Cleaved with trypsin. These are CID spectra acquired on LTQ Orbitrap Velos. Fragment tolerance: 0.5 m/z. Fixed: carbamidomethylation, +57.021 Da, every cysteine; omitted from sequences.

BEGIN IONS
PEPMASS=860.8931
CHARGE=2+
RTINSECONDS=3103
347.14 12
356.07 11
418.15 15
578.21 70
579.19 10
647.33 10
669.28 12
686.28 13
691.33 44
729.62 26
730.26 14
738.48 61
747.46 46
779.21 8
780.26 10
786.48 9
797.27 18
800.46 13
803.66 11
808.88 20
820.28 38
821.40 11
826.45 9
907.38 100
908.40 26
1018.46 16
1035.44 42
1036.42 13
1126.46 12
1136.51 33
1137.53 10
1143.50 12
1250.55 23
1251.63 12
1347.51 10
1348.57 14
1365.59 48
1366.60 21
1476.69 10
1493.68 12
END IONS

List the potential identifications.
NLQDNTQSEICAAEK
Chance of being right: 0.99

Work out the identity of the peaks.
907.38 (y8), 578.21 (y5), 738.48 (y13-18^2), 1365.59 (y12), 747.46 (y13^2), 691.33 (y6), 1035.44 (y9), 820.28 (y7), 1136.51 (y10), 908.40 (y8 isotope), 1250.55 (y11), 1366.60 (y12 isotope), 797.27 (b7-17), 1018.46 (y9-17), 418.15 (y4), 1348.57 (y12-17), 1036.42 (y9 isotope), 686.28 (b6), 669.28 (b6-17), 1126.46 (b10-17), 1251.63 (y11 isotope), 1143.50 (b10), 1493.68 (y13), 347.14 (y3), 356.07 (b3), 821.40 (y7 isotope), 1137.53 (y10 isotope), 579.19 (y5 isotope), 1347.51 (y12-18), 1476.69 (y13-17)